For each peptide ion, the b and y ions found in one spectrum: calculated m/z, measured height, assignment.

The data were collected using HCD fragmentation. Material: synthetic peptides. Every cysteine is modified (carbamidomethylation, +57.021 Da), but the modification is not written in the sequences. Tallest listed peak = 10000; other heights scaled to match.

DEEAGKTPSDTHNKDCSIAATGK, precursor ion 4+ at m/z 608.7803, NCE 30
1164.568 [311] <y11>
1050.525 [268] <y10>
1030.432 [872] <b10>
994.479 [260] <y19 2+>
936.887 [316] <b17 2+>
922.430 [759] <y9>
901.921 [2666] <y17 2+>
851.397 [6050] <y16 2+>
813.356 [253] <b15 2+>
807.403 [636] <y8>
802.870 [1105] <y15 2+>
773.029 [263] <y22 3+>
759.354 [914] <y14 2+>
731.321 [1134] <b7>
730.015 [8159] <y21 3+>
701.841 [2583] <y13 2+>
687.001 [6611] <y20 3+>
686.301 [295] <b19 3+>
663.322 [3794] <y19 3+>
651.317 [2012] <y12 2+>
644.314 [577] <y18 3+>
630.273 [483] <b6>
624.927 [230] <b17 3+>
601.616 [1904] <y17 3+>
582.788 [2158] <y11 2+>
567.934 [1945] <y16 3+>
560.340 [1208] <y6>
525.766 [254] <y10 2+>
506.572 [227] <y14 3+>
504.230 [116] <b14 3+>
502.178 [202] <b5>
468.230 [4194] <y13 3+>
447.256 [4998] <y5>
445.157 [944] <b4>
434.547 [1228] <y12 3+>
404.205 [218] <y8 2+>
376.219 [1626] <y4>
374.119 [3604] <b3>
305.182 [1814] <y3>
280.674 [191] <y6 2+>
245.077 [10000] <b2>
204.134 [1257] <y2>
147.113 [757] <y1>

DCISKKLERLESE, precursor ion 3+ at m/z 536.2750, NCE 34
1218.669 [177] <y10>
1131.637 [211] <y9>
1003.542 [2542] <y8>
875.447 [4031] <y7>
762.363 [3215] <y6>
746.395 [1396] <y12 2+>
732.371 [478] <b6>
730.382 [1681] <b12 2+>
686.866 [2429] <b11 2+>
666.380 [10000] <y11 2+>
633.320 [1360] <y5>
622.345 [380] <b10 2+>
609.838 [8887] <y10 2+>
566.322 [2542] <y9 2+>
565.803 [538] <b9 2+>
502.275 [1735] <y8 2+>
476.181 [389] <b4>
438.227 [168] <y7 2+>
423.231 [328] <b7 2+>
389.149 [698] <b3>
366.689 [81] <b6 2+>
364.135 [117] <y3>
276.065 [8711] <b2>
235.092 [3157] <y2>
148.060 [5283] <y1>

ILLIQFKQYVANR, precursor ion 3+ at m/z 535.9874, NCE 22
1153.611 [18] <y9>
1147.687 [49] <b9>
1025.553 [58] <y8>
984.624 [109] <b8>
878.484 [36] <y7>
856.565 [85] <b7>
750.389 [206] <y6>
746.935 [1956] <y12 2+>
728.471 [88] <b6>
690.393 [10000] <y11 2+>
633.851 [2188] <y10 2+>
623.882 [64] <b10 2+>
622.331 [365] <y5>
581.402 [72] <b5>
577.309 [1031] <y9 2+>
574.347 [96] <b9 2+>
513.280 [368] <y8 2+>
492.816 [139] <b8 2+>
459.267 [428] <y4>
453.344 [120] <b4>
439.746 [102] <y7 2+>
428.786 [36] <b7 2+>
375.698 [90] <y6 2+>
360.199 [576] <y3>
340.259 [587] <b3>
311.669 [70] <y5 2+>
289.162 [57] <y2>
230.137 [52] <y4 2+>
227.175 [2627] <b2>
175.119 [39] <y1>

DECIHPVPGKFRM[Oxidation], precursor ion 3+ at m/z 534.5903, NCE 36
1084.572 [26] <y9>
1005.446 [38] <b9>
947.513 [1930] <y8>
851.372 [453] <b7>
850.460 [243] <y7>
751.392 [3701] <y6>
743.868 [137] <y12 2+>
679.347 [1851] <y11 2+>
655.250 [1071] <b5>
654.339 [1267] <y5>
599.332 [320] <y10 2+>
597.318 [408] <y4>
542.790 [2375] <y9 2+>
518.192 [242] <b4>
503.227 [123] <b9 2+>
474.260 [1299] <y8 2+>
469.223 [1422] <y3>
426.189 [119] <b7 2+>
425.734 [322] <y7 2+>
405.107 [2578] <b3>
376.655 [175] <b6 2+>
376.200 [10000] <y6 2+>
328.129 [220] <b5 2+>
327.673 [309] <y5 2+>
322.154 [273] <y2>
299.163 [475] <y4 2+>
245.077 [3879] <b2>

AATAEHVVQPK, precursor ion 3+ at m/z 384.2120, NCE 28
836.462 [1164] <y7>
779.405 [688] <b8>
707.420 [2108] <y6>
570.361 [2004] <y5>
540.296 [4036] <y10 2+>
504.777 [10000] <y9 2+>
471.293 [2023] <y4>
454.253 [2529] <y8 2+>
418.735 [2629] <y7 2+>
390.206 [1084] <b8 2+>
354.214 [5332] <y6 2+>
244.166 [6021] <y2>
147.113 [1339] <y1>
143.081 [3225] <b2>

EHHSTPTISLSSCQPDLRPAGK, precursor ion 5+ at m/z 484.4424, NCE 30
981.548 [880] <y9>
853.489 [10000] <y8>
790.348 [2267] <b7>
756.436 [2078] <y7>
658.325 [4658] <y12 2+>
641.409 [5938] <y6>
614.809 [2947] <y11 2+>
592.247 [1948] <b5>
571.293 [2715] <y10 2+>
495.736 [4158] <b9 2+>
491.277 [646] <y9 2+>
452.220 [4067] <b8 2+>
427.248 [9897] <y8 2+>
404.168 [511] <b3>
395.678 [2671] <b7 2+>
378.722 [608] <y7 2+>
372.224 [939] <y4>
321.208 [5815] <y6 2+>
267.109 [906] <b2>
204.134 [804] <y2>
147.113 [2961] <y1>

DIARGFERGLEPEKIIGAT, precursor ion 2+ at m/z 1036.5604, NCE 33
1470.734 [152] <b13>
1283.732 [524] <y12>
1244.638 [1276] <b11>
1127.631 [347] <y11>
1115.596 [300] <b10>
1002.512 [121] <b9>
979.047 [10000] <y18 2+>
977.031 [3362] <b18 2+>
957.525 [329] <y9>
945.490 [471] <b8>
941.513 [1387] <b17 2+>
922.505 [550] <y17 2+>
913.002 [2133] <b16 2+>
886.986 [220] <y16 2+>
856.460 [2561] <b15 2+>
828.483 [2076] <y8>
799.918 [4294] <b14 2+>
789.389 [1462] <b7>
735.870 [2477] <b13 2+>
671.349 [121] <b12 2+>
660.346 [231] <b6>
622.823 [2278] <b11 2+>
602.387 [721] <y6>
558.301 [190] <b10 2+>
513.278 [188] <b5>
474.292 [95] <y5>
456.257 [1102] <b4>
361.208 [185] <y4>
300.155 [134] <b3>
229.118 [405] <b2>
191.103 [83] <y2>
120.066 [48] <y1>

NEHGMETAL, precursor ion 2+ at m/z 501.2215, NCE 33
870.341 [1127] <b8>
799.304 [2191] <b7>
698.256 [3235] <b6>
569.214 [2612] <b5>
438.173 [2177] <b4>
381.152 [1996] <b3>
244.093 [660] <b2>
203.139 [2773] <y2>
132.102 [10000] <y1>

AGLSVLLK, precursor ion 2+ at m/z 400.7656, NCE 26
729.487 [6069] <y7>
672.465 [3398] <y6>
559.381 [10000] <y5>
472.349 [2338] <y4>
428.250 [250] <b5>
373.281 [3071] <y3>
336.736 [935] <y6 2+>
329.182 [669] <b4>
260.197 [2314] <y2>
242.150 [1102] <b3>
147.113 [2593] <y1>
129.066 [1960] <b2>

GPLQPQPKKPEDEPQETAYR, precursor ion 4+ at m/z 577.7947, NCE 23
899.952 [735] <b16 2+>
864.421 [1375] <y7>
835.431 [2272] <b15 2+>
767.368 [1171] <y6>
722.875 [6138] <b13 2+>
718.699 [7686] <y18 3+>
681.004 [2642] <y17 3+>
639.310 [9541] <y5>
638.318 [10000] <y16 3+>
633.986 [1165] <b17 3+>
600.304 [6567] <b16 3+>
557.290 [8960] <b15 3+>
514.603 [1560] <b14 3+>
510.267 [7593] <y4>
497.235 [514] <y8 2+>
482.253 [2600] <b13 3+>
439.238 [489] <b12 3+>
432.714 [9526] <y7 2+>
409.219 [3364] <y3>
396.224 [3442] <b4>
338.182 [1462] <y2>
268.166 [2163] <b3>
255.637 [920] <y4 2+>
175.119 [1091] <y1>
155.081 [4004] <b2>

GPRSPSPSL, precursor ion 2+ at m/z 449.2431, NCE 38
766.384 [1301] <b8>
743.405 [144] <y7>
679.352 [142] <b7>
582.299 [10000] <b6>
495.267 [637] <b5>
403.219 [77] <y4>
398.215 [1394] <b4>
383.696 [177] <b8 2+>
340.180 [1105] <b7 2+>
316.187 [2024] <y3>
311.183 [1389] <b3>
291.653 [424] <b6 2+>
248.137 [897] <b5 2+>
219.134 [1262] <y2>
199.611 [59] <b4 2+>
155.081 [438] <b2>
132.102 [1752] <y1>

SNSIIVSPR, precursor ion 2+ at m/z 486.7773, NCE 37
885.515 [65] <y8>
771.472 [3972] <y7>
684.440 [2394] <y6>
571.356 [10000] <y5>
458.272 [5132] <y4>
402.198 [132] <b4>
359.204 [2211] <y3>
289.114 [2092] <b3>
272.172 [1027] <y2>
202.082 [3787] <b2>
175.119 [984] <y1>

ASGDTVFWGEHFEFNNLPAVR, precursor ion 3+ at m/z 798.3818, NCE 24
1206.627 [285] <y10>
1161.551 [470] <y20 2+>
1118.035 [2964] <y19 2+>
1110.013 [411] <b20 2+>
1059.558 [867] <y9>
1032.010 [2603] <y17 2+>
981.487 [3608] <y16 2+>
931.952 [10000] <y15 2+>
930.516 [1315] <y8>
864.389 [304] <b8>
858.418 [4458] <y14 2+>
783.447 [922] <y7>
765.378 [3237] <y13 2+>
736.868 [355] <y12 2+>
732.315 [262] <b13 2+>
678.309 [470] <b7>
672.346 [879] <y11 2+>
669.404 [632] <y6>
555.361 [538] <y5>
531.241 [1609] <b6>
442.277 [2893] <y4>
432.173 [927] <b5>
331.125 [1483] <b4>
175.119 [779] <y1>
159.076 [1556] <b2>